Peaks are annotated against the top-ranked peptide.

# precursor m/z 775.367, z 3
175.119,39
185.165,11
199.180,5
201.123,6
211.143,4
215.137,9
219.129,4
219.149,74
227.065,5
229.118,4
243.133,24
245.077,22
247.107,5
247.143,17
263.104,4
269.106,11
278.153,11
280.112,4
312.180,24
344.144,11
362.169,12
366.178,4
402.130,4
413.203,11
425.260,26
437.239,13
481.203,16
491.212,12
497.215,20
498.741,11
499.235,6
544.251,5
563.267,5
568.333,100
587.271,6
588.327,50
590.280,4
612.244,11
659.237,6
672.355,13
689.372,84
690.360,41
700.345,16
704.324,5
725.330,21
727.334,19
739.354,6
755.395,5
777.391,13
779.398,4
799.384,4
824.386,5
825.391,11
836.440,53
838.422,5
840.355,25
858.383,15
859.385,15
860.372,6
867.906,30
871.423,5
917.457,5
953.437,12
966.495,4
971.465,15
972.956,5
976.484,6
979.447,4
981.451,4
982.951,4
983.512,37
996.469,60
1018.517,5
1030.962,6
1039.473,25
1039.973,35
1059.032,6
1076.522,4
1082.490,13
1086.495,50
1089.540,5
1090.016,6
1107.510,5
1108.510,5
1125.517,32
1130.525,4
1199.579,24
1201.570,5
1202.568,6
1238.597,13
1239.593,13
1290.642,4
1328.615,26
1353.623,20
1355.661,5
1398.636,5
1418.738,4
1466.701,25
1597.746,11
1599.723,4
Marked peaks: y5 689.37; a2 219.15; y7 996.47; y6 836.44; y4 588.33; b9 1086.50; y1 175.12; y16++ isotope 1039.97; y8 1125.52; y13++ 867.91; y3 425.26; b11 1328.62; y16++ 1039.47; y11 1466.70; y2 312.18; b10 1199.58; IE internal 243.13; DE internal 245.08; EVHM internal 497.22; y10 1353.62; b6 727.33; b2 247.14; DEVH internal 481.20; y13-NH3++ 859.39; b7 858.38; b8 971.47; y9 isotope 1239.59; y9 1238.60; b3 362.17; b4 491.21; y7++ 498.74; HM internal 269.11; VDE internal 344.14; y12 1597.75; IE-CO internal 215.14; EV-CO internal 201.12; y16-NH3++ 1030.96; y15-H2O++ 972.96; y8-H2O isotope 1108.51; y8-H2O 1107.51; DE-H2O internal 227.07; y8++ 563.27; EV internal 229.12; EVH internal 366.18; y12++ 799.38; b5 590.28; y7-NH3 979.45
Proposed peptide: FVDEVHMLDIEC(+57.02)FTYLHR (confidence 0.99)
Modified residues: carbamidomethylation on C12; Theoretical neutral mass: 2323.0766 Da; Matched intensity: 65%; Protein's organism: Homo sapiens; Observed mass: 2323.079 Da; Order not fixed by the main ion series: F1-V2

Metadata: The sample was obtained from Homo sapiens. Conditions of this sample: strain: K562; treatment: none (nuclear proteome); extract: nuclear extract, FASP digest; method: label-free, SAX fractionation; fraction: SAX pH 3. Peptide fragmentation: HCD.